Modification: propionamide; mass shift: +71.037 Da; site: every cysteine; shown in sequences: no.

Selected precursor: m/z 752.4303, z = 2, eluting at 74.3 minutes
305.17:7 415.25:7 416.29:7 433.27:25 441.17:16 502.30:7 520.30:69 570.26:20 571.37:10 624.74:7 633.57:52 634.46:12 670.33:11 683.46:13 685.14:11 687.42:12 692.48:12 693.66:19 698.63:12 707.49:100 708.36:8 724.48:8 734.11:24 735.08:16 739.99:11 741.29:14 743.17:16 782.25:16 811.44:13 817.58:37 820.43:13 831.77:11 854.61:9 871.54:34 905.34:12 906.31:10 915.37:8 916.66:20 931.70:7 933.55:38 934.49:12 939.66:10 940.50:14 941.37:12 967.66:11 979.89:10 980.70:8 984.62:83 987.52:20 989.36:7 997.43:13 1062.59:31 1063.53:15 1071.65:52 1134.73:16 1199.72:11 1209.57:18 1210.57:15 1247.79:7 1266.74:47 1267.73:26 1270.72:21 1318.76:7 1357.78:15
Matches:
1. NAALFAVALLSQASK, 99%
Precursor mass error: +0.2 ppm
Matched intensity: 46%
Cleavages seen: 12 of 14
Neutral mass: 1502.846 Da
Residues whose order the peaks leave open: N1-A2, A8-L9
Peak assignments: y3 305.17; y4-H2O 415.25; y4 433.27; y5-H2O 502.30; y5 520.30; b6-H2O 570.26; y12++ 624.74; y6 633.57; y6 M+1 634.46; b7-NH3 670.33; b7 687.42; y8 817.58; b9-NH3 854.61; b9 871.54; y9 916.66; b10-NH3 967.66; b10 984.62; y10 987.52; b11 1071.65; y11 1134.73; b12 1199.72; y12 1247.79; b13 1270.72; y13 1318.76; b14 1357.78

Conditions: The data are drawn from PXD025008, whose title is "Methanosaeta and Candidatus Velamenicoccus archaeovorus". The sample: run type: fraction series; organism: Methanosaeta and Candidatus Velamenicoccus archaeovorus (enrichment culture); material: cells; medium: methanogenic medium with limonene as carbon source; fraction: gel slice 10. Proteolysis: trypsin. Acquisition: CID on LTQ Orbitrap Velos. The fragment scans are low resolution (about ±0.5 m/z).